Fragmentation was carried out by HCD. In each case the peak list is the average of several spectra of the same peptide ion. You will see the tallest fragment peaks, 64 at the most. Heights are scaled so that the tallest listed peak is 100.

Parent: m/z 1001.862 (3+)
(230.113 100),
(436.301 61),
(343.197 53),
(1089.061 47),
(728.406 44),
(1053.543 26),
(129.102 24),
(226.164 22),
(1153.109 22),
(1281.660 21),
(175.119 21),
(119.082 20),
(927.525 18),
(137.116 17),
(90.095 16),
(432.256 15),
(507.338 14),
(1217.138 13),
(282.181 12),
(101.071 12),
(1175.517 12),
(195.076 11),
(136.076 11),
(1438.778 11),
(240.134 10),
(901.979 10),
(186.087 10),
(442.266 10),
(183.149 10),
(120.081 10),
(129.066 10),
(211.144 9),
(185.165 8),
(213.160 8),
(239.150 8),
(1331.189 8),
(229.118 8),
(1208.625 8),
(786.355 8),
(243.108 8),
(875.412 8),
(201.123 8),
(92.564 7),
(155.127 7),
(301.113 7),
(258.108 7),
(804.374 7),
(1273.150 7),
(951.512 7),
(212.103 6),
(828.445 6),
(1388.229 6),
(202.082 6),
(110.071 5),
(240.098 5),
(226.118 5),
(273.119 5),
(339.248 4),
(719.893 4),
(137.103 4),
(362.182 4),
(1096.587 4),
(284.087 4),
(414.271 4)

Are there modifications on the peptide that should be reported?
No, there is none to report.

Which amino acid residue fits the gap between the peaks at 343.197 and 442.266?
Observed 99.069, residue mass 99.068, matched to valine (V).

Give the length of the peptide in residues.
Number of residues: 27.

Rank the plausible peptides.
- TQLVEQKATCVFAEPQFRPAVVESVAR: 0.99

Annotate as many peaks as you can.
{"175.119": "y1", "432.256": "y4", "927.525": "y9", "728.406": "y13 2+", "828.445": "y15 2+", "901.979": "y16 2+", "951.512": "y17 2+", "1053.543": "y19 2+", "1089.061": "y20 2+", "1153.109": "y21 2+", "1217.138": "y22 2+", "1281.660": "y23 2+", "1331.189": "y24 2+", "230.113": "b2", "343.197": "b3", "442.266": "b4", "1438.778": "y13-NH3", "719.893": "y13-NH3 2+", "1208.625": "y22-NH3 2+", "1273.150": "y23-NH3 2+", "212.103": "b2-H2O", "414.271": "a4", "185.165": "internal LV-CO", "201.123": "internal VE-CO", "213.160": "internal LV", "226.118": "internal PQ", "229.118": "internal VE", "240.098": "internal EQ-H2O", "258.108": "internal EQ", "101.071": "immonium Q", "120.081": "immonium F"}

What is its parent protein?
High-affinity zinc uptake system protein ZnuA (znuA, P39172), residues 243 to 269.

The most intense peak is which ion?
Assignment for m/z 230.113: b2, i.e. the first 2 residues (TQ), charge 1+.

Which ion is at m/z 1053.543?
The ion observed at m/z 1053.543 is y19 2+. It represents the last 19 residues (TCVFAEPQFRPAVVESVAR), charge 2+.

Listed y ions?
y1, y4, y9, y13, y15, y16, y17, y19, y20, y21, y22, y23 and y24.